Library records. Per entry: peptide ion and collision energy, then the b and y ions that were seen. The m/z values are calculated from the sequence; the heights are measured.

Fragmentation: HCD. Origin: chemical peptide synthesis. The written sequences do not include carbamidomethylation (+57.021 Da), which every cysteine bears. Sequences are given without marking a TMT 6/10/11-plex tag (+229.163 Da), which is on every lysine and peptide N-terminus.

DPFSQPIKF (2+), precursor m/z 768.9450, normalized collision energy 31
345.197 / 1000 b1
523.344 / 200 y2
589.318 / 90 b3
596.850 / 70 y8²⁺
636.428 / 20 y3
676.350 / 100 b4
686.405 / 370 b8²⁺
733.481 / 590 y4
804.409 / 240 b5
861.540 / 50 y5
901.462 / 20 b6
948.572 / 80 y6
1014.546 / 60 b7
1095.640 / 30 y7
1192.693 / 380 y8

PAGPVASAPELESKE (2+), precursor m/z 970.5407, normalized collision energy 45
327.223 / 110 b1
398.260 / 1000 b2
455.282 / 960 b3
505.318 / 210 y2
552.334 / 130 b4
592.350 / 430 y3
651.403 / 430 b5
721.393 / 110 y4
722.440 / 320 b6
809.472 / 270 b7
834.477 / 100 y5
880.509 / 100 b8
963.520 / 10 y6
1060.572 / 150 y7
1106.604 / 20 b10
1131.609 / 30 y8
1218.641 / 30 y9
1289.679 / 20 y10

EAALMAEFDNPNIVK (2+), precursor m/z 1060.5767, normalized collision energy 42
359.213 / 580 b1
376.276 / 610 y1
430.250 / 650 b2
475.344 / 340 y2
501.287 / 1000 b3
588.428 / 110 y3
614.371 / 700 b4
702.471 / 30 y4
745.412 / 340 b5
799.524 / 220 y5
816.449 / 200 b6
913.567 / 50 y6
945.491 / 170 b7
1028.594 / 10 y7
1092.560 / 30 b8
1175.662 / 10 y8
1207.587 / 80 b9
1321.630 / 40 b10

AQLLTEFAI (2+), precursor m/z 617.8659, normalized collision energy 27
132.102 / 50 y1
203.139 / 170 y2
350.207 / 50 y3
429.266 / 20 b2
542.350 / 90 b3
655.434 / 310 b4
756.482 / 160 b5
885.524 / 1000 b6
1032.593 / 250 b7
1103.630 / 70 b8

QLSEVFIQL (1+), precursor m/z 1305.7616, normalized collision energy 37
260.160 / 10 y2
358.229 / 580 b1
471.313 / 290 b2
558.345 / 280 b3
687.387 / 1000 b4
786.456 / 560 b5
933.524 / 320 b6
1046.608 / 50 b7
1174.667 / 10 b8